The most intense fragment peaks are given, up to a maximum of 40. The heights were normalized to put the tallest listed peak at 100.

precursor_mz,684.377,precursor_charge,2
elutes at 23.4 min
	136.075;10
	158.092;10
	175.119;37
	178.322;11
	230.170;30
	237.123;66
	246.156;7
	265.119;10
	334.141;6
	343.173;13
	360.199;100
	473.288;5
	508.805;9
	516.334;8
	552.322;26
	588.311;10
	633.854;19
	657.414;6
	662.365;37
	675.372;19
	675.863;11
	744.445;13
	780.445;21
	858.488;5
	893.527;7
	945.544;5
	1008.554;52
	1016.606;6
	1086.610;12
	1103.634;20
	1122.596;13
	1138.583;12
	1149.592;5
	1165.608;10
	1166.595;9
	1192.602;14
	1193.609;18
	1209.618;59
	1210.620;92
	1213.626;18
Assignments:
y1 +R: 175.119
y2 +A: 246.156
y3 +N: 360.199
y5 +LD: 588.311
y6 2+ +K(+229.16): 473.288
y7 +A: 1016.606
y7 2+: 508.805
y8 +S: 1103.634
y8 2+: 552.322
y9 2+ +Y: 633.854
b2 +TY: 265.119
b5 +SAK(+229.16): 780.445
b6 +L: 893.527
b7 +D: 1008.554
b8 +N: 1122.596
y1-NH3: 158.092
y3-NH3: 343.173
y8-NH3: 1086.610
b3-H2O: 334.141
a2: 237.123
precursor-H2O 2+: 675.372
precursor-NH3 2+: 675.863
int SAK(+229.16): 516.334
int AK(+229.16)LD: 657.414
imm. Y: 136.075
cleaved tag: 230.170
Candidates: {"TYSAK(+229.16)LDNAR": "very strong"}
Mods: a TMT 6/10/11-plex tag on K5; Monoisotopic mass: 1366.7408 Da; Matched intensity: 63%; Source protein: Prelamin-A/C (LMNA, P02545); Residues: 266-275; Species: Homo sapiens; Neutral mass: 1366.739 Da; Residues whose order the peaks leave open: none

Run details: The sample material stems from Homo sapiens. Recorded for this sample: material: cultured cells. Proteolysis was carried out with trypsin. Fragmentation was carried out by HCD, with Orbitrap Fusion Lumos as the instrument.